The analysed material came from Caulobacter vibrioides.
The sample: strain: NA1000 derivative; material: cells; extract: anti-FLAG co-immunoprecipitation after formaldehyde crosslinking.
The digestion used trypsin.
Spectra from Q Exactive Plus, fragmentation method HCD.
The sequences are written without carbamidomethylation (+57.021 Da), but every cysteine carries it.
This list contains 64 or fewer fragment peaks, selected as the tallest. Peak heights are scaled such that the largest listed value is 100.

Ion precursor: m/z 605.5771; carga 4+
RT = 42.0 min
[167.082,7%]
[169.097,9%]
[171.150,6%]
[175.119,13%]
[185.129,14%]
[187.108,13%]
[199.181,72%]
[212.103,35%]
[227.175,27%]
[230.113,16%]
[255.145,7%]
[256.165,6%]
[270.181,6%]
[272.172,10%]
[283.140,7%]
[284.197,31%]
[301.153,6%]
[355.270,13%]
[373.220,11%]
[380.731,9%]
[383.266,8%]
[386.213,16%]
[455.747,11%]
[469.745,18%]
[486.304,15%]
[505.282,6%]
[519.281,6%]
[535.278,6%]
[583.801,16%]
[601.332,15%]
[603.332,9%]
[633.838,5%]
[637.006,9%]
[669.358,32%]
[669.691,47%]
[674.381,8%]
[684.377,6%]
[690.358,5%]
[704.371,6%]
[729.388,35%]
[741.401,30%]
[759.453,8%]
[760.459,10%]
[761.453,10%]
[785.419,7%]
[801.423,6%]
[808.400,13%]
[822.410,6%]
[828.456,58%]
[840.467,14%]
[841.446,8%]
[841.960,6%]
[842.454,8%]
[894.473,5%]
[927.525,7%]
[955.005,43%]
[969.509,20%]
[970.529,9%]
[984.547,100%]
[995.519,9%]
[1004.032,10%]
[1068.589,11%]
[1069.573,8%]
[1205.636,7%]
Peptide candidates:
#1 GTAIAPPELGHAVHVEVGGLQPNR	confident, 98%
PTMs: none | Chemical formula: C106H171N33O32 | Calculated monoisotopic mass: 2418.2768 Da | Mass error: +1.0 ppm | Intensity explained: 33% | Bonds covered: 13 of 23 | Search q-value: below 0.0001 | Source protein: Alkaline phosphatase (CCNA_01636, A0A0H3C7W8) | Residues: 101-124 | Precursor neutral mass: 2418.279 Da
Peak assignments: y_1 175.119; b_3-H2O 212.103; b_3 230.113; internal-AIA 256.165; y_3 386.213; y_11++ 603.332; y_18+++ 637.006; y_19+++ 669.358; y_19+++ iso1 669.691; y_6 684.377; y_7 741.401; y_15++ 785.419; y_8 840.467; y_16++ 841.960; y_16++ iso1 842.454; y_18++ 955.005; y_9 969.509; y_10 1068.589; y_11 1205.636